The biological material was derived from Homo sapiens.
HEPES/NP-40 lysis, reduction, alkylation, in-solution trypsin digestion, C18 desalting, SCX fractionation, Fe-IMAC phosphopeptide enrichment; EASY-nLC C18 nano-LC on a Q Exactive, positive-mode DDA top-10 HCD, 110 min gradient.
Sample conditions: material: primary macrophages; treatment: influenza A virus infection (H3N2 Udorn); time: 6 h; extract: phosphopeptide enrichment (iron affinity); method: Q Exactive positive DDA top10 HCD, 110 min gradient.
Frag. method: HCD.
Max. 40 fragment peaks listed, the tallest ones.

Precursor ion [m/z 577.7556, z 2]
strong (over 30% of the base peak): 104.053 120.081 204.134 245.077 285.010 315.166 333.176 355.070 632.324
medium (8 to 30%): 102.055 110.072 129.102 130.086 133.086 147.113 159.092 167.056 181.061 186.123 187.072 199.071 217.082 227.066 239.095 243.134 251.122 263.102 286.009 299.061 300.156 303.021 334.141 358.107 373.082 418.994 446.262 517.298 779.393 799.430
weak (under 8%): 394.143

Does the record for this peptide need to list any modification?
No modifications to list.

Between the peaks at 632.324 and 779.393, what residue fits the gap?
A difference of 147.069 is observed; it matches phenylalanine (F), residue mass 147.068.

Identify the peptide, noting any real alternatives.
EDMFDALEGK (confident)

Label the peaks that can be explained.
a(1): 102.055
immonium M: 104.053
immonium F: 120.081
y(1)-H2O: 129.102
y(1)-NH3: 130.086
y(1): 147.113
y(2)-H2O: 186.123
int(DA): 187.072
y(2): 204.134
a(2): 217.082
b(2)-H2O: 227.066
int(LE): 243.134
b(2): 245.077
int(FD): 263.102
int(DAL): 300.156
y(3)-H2O: 315.166
y(3): 333.176
int(FDA): 334.141
b(3)-H2O: 358.107
int(DMF): 394.143
y(4): 446.262
y(5): 517.298
y(6): 632.324
y(7): 779.393

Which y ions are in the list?
y1, y2, y3, y4, y5, y6 and y7.